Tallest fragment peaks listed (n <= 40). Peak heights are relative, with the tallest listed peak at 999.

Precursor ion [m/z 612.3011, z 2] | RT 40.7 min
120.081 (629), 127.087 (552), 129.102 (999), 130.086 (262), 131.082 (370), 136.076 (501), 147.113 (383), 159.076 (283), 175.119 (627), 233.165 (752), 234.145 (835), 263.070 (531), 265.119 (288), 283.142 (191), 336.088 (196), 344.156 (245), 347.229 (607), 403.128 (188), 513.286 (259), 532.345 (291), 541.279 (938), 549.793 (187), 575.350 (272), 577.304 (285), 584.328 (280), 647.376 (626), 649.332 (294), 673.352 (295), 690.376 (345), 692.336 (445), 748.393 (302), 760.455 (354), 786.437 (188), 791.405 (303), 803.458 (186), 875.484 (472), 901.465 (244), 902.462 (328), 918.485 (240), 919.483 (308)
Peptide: GTM[+15.9949]DLDGK[+43.0058]LSK
Reliability: more likely than not
Observed mass: 1222.588 Da
Matched peaks:
  129.102 y1-H2O
  234.145 y2
  347.229 y3
  147.113 y1
  131.082 a2
  690.376 y6
  673.352 y6-NH3
  159.076 b2
  575.350 y5
  130.086 y1-NH3
  344.156 int. DGK[+43.0058]
  901.465 y8-NH3
  918.485 y8
  403.128 b4-H2O
  786.437 y7-NH3
  803.458 y7

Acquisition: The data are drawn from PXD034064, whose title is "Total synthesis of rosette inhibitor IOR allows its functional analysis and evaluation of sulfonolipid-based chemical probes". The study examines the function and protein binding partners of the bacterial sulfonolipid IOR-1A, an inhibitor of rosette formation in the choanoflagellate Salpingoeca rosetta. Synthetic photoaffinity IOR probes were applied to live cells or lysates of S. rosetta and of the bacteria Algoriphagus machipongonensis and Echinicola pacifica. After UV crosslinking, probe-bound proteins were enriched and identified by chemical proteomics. Photoaffinity probe (7.5 µM) labelling with UV crosslinking, then click chemistry to biotin-TAMRA. Streptavidin enrichment with on-bead trypsin/Lys-C digestion, or in-gel digestion. Nano-LC on a 50 cm C18 column, DDA on Q Exactive Plus/HF. For digestion, trypsin was used.